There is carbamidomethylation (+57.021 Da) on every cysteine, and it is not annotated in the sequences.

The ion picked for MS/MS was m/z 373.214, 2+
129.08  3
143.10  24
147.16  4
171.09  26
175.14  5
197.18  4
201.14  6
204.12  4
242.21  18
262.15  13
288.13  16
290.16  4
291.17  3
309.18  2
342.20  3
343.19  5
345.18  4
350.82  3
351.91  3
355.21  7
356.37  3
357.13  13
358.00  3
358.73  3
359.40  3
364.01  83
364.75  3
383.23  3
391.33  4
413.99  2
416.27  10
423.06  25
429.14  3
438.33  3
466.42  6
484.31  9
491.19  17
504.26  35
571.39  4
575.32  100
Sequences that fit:
1. LGALTDR (tentative)
2. GLAEISR (tentative)
Different peptides fit this precursor.
Assigned peaks (top candidate): a2+ = 143.10; b2+ = 171.09; y1+ = 175.14; b3+ = 242.21; y5++ = 288.13; y2+ = 290.16; b4+ = 355.21; parent-H2O++ = 364.01; y3+ = 391.33; b5-H2O+ = 438.33; y4+ = 504.26; b6+ = 571.39; y5+ = 575.32

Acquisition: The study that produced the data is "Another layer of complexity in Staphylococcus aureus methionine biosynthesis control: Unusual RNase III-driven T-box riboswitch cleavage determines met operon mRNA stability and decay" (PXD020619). The sample was sourced from Staphylococcus aureus subsp. aureus str. Newman. Experimental condition: strain: Newman; material: cells; medium: chemically defined medium without methionine; treatment: methionine addition after methionine deprivation; dose: 10 mM methionine; time: 240 min after methionine addition; method: Orbitrap Elite, label-free. Proteolysis: trypsin. The method of fragmentation was CID. Low-resolution MS/MS; allow 0.5 m/z on fragment masses.